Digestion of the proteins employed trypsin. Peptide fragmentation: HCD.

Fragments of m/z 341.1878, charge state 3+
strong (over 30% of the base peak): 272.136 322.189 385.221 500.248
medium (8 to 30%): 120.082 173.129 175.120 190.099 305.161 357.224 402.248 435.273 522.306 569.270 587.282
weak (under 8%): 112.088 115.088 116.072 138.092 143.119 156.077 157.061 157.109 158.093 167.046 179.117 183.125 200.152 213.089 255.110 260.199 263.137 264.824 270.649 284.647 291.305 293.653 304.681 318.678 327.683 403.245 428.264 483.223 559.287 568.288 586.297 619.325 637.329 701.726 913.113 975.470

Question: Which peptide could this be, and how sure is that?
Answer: RDLDSIFR
Estimated probability: 0.99

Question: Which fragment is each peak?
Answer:
immonium R-NH3 112.088
immonium F 120.082
y1-H2O 157.109
y1-NH3 158.093
y1 175.120
b2-NH3 255.110
b2 272.136
y2-NH3 305.161
y2 322.189
a3 357.224
b3 385.221
y3 435.273
b4-NH3 483.223
b4 500.248
y4 522.306
a5 559.287
b5-H2O 569.270
b5 587.282
y5-H2O 619.325
y5 637.329

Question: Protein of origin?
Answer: KxDL motif-containing protein 1 (KXD1, Q9BQD3), residues 75 to 82.

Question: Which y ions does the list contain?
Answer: y1, y2, y3, y4 and y5.

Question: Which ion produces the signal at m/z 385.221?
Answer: m/z 385.221 represents b3, namely the first 3 residues (RDL), charge 1+.

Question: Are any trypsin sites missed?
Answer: Yes; the enzyme missed 1, after R1.